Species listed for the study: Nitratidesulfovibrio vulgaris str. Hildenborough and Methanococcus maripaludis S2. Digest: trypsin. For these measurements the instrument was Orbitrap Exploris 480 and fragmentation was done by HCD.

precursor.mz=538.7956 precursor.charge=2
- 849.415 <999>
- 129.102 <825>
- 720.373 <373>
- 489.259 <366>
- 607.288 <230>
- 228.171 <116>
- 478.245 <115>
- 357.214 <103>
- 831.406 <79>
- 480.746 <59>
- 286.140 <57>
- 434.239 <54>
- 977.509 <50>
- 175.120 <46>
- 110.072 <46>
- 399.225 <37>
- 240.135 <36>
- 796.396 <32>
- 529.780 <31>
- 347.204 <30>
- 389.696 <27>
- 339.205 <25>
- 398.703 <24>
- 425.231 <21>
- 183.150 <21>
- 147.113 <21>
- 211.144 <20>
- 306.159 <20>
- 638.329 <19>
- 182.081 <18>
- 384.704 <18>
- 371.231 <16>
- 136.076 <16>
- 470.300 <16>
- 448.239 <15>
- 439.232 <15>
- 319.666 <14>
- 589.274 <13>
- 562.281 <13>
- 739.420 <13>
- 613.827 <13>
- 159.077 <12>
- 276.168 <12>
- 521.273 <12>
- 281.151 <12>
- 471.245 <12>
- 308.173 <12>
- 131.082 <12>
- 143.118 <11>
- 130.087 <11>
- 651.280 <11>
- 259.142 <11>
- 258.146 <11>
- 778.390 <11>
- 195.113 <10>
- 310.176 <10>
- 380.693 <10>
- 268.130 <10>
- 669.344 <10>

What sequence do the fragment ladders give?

A precursor at m/z 538.7956 with charge 2+ means a neutral mass of 1075.577 Da.

The y ladder begins at 19.018 (water plus a proton) and is read from the C-terminus:
y1 175.120: +156.102 = R
y2 276.168: +101.048 = T
y3 347.204: +71.036 = A
y4 478.245: +131.041 = M
y5 607.288: +129.043 = E
y6 720.373: +113.085 = L/I
y7 849.415: +129.042 = E
y8 977.509: +128.094 = K
From the final y ion to the whole peptide (MH+): 99.07 = V

b ions, from the N-terminus, starting at a proton (1.007):
b2 228.171: +227.164 = a gap (could be K + V, in either order)
b3 357.214: +129.043 = E
b4 470.300: +113.086 = L/I

Peptide match VKEIEMATR; calc. mass 1075.570 Da. The ladders do not distinguish L from I.

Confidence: 0.99
Fragment ions: 175.120 -> y1, 211.144 -> b2-17, 228.171 -> b2, 240.135 -> int KE-18, 258.146 -> int KE, 259.142 -> y2-17, 276.168 -> y2, 339.205 -> b3-18, 347.204 -> y3, 357.214 -> b3, 371.231 -> int KEI, 470.300 -> b4, 478.245 -> y4, 480.746 -> y8-17(2+), 489.259 -> y8(2+), 589.274 -> y5-18, 607.288 -> y5, 720.373 -> y6, 831.406 -> y7-18, 849.415 -> y7, 977.509 -> y8